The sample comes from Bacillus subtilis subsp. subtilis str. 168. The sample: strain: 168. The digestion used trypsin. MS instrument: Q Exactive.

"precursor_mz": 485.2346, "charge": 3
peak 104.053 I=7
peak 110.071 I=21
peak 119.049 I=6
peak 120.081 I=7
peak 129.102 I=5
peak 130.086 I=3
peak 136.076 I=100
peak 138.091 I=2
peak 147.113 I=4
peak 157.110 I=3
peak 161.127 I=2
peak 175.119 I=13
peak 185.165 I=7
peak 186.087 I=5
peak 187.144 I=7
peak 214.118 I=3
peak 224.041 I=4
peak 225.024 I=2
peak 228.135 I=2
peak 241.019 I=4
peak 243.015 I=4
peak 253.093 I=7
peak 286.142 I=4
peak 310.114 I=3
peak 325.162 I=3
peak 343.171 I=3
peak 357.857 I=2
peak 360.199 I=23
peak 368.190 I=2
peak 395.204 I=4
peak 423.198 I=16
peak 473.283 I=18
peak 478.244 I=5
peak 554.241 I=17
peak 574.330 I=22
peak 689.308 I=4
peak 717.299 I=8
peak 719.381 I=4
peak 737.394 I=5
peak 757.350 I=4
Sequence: HDGLMYYTIGQR
Confidence in the match: near certain, 99%
Modified residues: none
Molecular formula: C64H96N18O19S
Calculated mass: 1452.6820 Da
Precursor mass error: -0.0 ppm
Matched intensity: 79%
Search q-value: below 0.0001
Precursor neutral mass: 1452.682 Da
What each peak is: {"136.076": "imm. Y", "360.199": "y3", "574.330": "y5", "110.071": "imm. H", "473.283": "y4", "554.241": "b5", "423.198": "b4", "175.119": "y1", "717.299": "b6", "253.093": "b2", "104.053": "imm. M", "737.394": "y6", "186.087": "internal-GQ", "689.308": "a6", "395.204": "a4", "286.142": "internal-DGL", "719.381": "y6-H2O", "310.114": "b3", "343.171": "y3-NH3", "157.110": "y1-H2O"}